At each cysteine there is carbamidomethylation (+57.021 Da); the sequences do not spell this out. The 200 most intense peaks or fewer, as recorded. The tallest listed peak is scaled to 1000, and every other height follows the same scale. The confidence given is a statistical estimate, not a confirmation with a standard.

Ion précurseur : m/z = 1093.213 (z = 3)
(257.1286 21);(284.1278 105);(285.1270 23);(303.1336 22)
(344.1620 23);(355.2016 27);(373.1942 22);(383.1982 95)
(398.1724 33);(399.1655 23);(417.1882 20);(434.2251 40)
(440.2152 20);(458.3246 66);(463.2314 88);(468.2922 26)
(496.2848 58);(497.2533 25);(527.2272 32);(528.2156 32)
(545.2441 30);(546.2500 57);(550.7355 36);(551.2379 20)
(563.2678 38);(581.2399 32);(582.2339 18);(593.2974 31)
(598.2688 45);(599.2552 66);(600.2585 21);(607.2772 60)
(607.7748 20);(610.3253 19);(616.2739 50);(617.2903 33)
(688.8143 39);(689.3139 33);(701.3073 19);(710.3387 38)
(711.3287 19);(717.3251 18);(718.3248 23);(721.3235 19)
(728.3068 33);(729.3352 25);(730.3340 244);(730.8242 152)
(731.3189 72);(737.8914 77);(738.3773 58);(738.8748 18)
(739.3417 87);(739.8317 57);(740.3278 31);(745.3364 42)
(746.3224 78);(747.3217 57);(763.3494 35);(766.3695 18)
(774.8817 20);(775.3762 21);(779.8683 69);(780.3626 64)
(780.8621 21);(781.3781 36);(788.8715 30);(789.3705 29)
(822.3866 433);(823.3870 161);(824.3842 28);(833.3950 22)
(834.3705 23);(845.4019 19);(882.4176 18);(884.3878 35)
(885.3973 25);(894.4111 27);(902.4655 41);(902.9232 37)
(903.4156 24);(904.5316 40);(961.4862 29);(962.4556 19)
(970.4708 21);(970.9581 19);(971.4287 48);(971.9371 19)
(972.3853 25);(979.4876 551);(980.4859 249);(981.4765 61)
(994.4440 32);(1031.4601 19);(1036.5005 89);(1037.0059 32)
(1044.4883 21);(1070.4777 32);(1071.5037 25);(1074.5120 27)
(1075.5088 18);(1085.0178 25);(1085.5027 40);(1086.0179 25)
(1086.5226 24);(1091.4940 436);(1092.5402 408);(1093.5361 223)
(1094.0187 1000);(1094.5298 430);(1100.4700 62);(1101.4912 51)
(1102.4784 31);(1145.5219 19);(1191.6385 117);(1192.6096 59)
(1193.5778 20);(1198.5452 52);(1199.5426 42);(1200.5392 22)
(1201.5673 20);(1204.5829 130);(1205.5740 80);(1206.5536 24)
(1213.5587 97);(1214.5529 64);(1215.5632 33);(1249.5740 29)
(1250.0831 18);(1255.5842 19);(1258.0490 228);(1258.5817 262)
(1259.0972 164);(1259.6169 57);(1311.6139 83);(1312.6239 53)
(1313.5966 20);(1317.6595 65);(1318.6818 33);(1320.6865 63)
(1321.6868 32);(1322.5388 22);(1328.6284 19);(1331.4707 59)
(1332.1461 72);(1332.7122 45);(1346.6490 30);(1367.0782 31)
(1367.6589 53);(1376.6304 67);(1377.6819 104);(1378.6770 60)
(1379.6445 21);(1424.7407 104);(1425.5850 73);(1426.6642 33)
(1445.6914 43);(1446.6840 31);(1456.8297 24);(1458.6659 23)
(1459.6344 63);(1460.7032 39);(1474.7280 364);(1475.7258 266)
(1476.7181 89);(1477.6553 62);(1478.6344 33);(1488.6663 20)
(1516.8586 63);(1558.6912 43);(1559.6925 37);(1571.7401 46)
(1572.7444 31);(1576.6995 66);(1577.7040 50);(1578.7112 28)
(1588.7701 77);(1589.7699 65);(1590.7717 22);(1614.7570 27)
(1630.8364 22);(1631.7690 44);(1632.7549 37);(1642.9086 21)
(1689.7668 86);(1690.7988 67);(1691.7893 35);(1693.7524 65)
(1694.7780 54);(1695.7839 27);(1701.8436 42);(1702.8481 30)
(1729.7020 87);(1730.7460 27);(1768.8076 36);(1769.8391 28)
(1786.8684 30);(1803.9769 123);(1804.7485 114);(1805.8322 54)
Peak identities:
284.1278	internal PGE
383.1982	internal PGEV
398.1724	internal NPGE
434.2251	y4
440.2152	b5-H2O
546.2500	y5-NH3
550.7355	b10²⁺
551.2379	b10²⁺ isotope
563.2678	y5
598.2688	b11-H2O²⁺
607.2772	b11²⁺
607.7748	b11²⁺ isotope
688.8143	b12²⁺
689.3139	b12²⁺ isotope
710.3387	y6
730.3340	b13-H2O²⁺
730.8242	b13-NH3²⁺
737.8914	y14²⁺
739.3417	b13²⁺
763.3494	y7-H2O
779.8683	b14-H2O²⁺
781.3781	y7
788.8715	b14²⁺
789.3705	b14²⁺ isotope
834.3705	b8
845.4019	b15²⁺
882.4176	y8
961.4862	y9-H2O
962.4556	y9-NH3
970.4708	b18-H2O²⁺
970.9581	b18-NH3²⁺
971.4287	b9
979.4876	y9
980.4859	y9 isotope
1085.0178	b20-NH3²⁺
1100.4700	b10
1191.6385	y11
1213.5587	b11
1214.5529	b11 isotope
1215.5632	b11 2nd isotope
1320.6865	y12
1321.6868	y12 isotope
1376.6304	b12
1377.6819	y13
1378.6770	y13 isotope
1459.6344	b13-H2O
1474.7280	y14
1475.7258	y14 isotope
1476.7181	y14 2nd isotope
1477.6553	b13
1558.6912	b14-H2O
1559.6925	b14-H2O isotope
1571.7401	y15-NH3
1572.7444	y15-NH3 isotope
1576.6995	b14
1577.7040	b14 isotope
1578.7112	b14 2nd isotope
1588.7701	y15
1589.7699	y15 isotope
1590.7717	y15 2nd isotope
1689.7668	b15
1701.8436	y16
1702.8481	y16 isotope
Plausible peptides:
1) PSSSVMNMHEIYTVLNPGEVLPTAFEASEK, 99%
Mods: none
Bonds covered: 18 of 29
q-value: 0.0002
Protein: Tubulointerstitial nephritis antigen-like (TINAGL1, Q9GZM7)
Residues: 183-212
Observed mass: 3276.617 Da

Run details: Species sampled: Homo sapiens. Sample details: strain: HK-2; material: cells; treatment: sodium oxalate. Digest: trypsin. MS2 spectra: HCD, acquired on Q Exactive.